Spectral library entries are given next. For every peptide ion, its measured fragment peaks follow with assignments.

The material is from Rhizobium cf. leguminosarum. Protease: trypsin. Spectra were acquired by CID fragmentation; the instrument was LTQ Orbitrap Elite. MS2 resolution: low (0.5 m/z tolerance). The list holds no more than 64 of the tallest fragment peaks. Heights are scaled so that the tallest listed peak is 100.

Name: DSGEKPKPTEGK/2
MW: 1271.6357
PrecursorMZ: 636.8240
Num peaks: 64
186.8 6
203.9 9
241.9 7 b3-H2O
361.0 6 a4
388.9 12 b4
442.6 16 y8 2+
443.4 7
498.1 6
506.6 8
507.5 8
513.2 11 y5-H2O
515.6 7
526.1 6
531.2 33 y5
532.1 9 y5 isotope
535.0 8
535.5 13
536.2 16 y10 2+
553.1 8
559.8 6
561.2 6
564.1 7
570.1 9
570.7 6
572.0 5
572.6 39
573.3 13
579.2 100 y11 2+
579.7 58
580.5 7
582.7 22
583.7 8
584.2 18
584.6 7
587.5 7
588.0 20
588.8 9
592.1 7
596.6 5
605.6 7
606.2 8
609.2 9
610.6 24
612.2 6
614.6 9
618.5 6
619.2 40
619.9 11
621.2 6
627.0 13
627.7 71 parent-H2O 2+
628.2 64
629.3 10
738.3 22 y7-H2O
739.4 7
742.1 14 b7
756.3 60 y7
757.3 36 y7 isotope
884.5 14 y8
885.4 7 y8 isotope
947.2 10
1069.4 31 b10
1070.4 14 y10
1071.4 7 y10 isotope
Confidence: 99%

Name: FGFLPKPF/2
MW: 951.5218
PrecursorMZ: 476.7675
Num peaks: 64
176.9 4
204.9 8 b2
205.9 3
215.9 3
216.9 2
226.0 8
232.9 4
233.9 11
246.0 5
260.9 9
262.9 17 y2
301.9 3
307.0 5
317.9 3
323.0 2
331.0 5
345.1 3
348.0 4
352.0 43 b3
353.1 8 b3 isotope
363.0 3
374.6 10 y6 2+
375.1 4
378.0 4
380.1 2
382.7 3
391.1 3 y3
394.0 4
398.7 3
403.4 3
404.1 3
406.1 3
420.1 4
428.6 8
432.1 4
437.1 23 a4
438.1 7
441.1 3
446.7 2
447.0 3
448.0 3
449.0 5
458.1 21
458.6 19
459.0 17
460.1 4
464.5 2
465.1 41 b4
466.1 9 b4 isotope
467.7 10 parent-H2O 2+
468.0 6
487.5 3
488.2 100 y4
489.2 25 y4 isotope
562.2 3 b5
579.2 3
601.3 36 y5
602.2 11 y5 isotope
690.3 7 b6
692.2 6
748.4 26 y6
749.3 6 y6 isotope
805.4 9 y7
806.3 3 y7 isotope
Confidence: 99%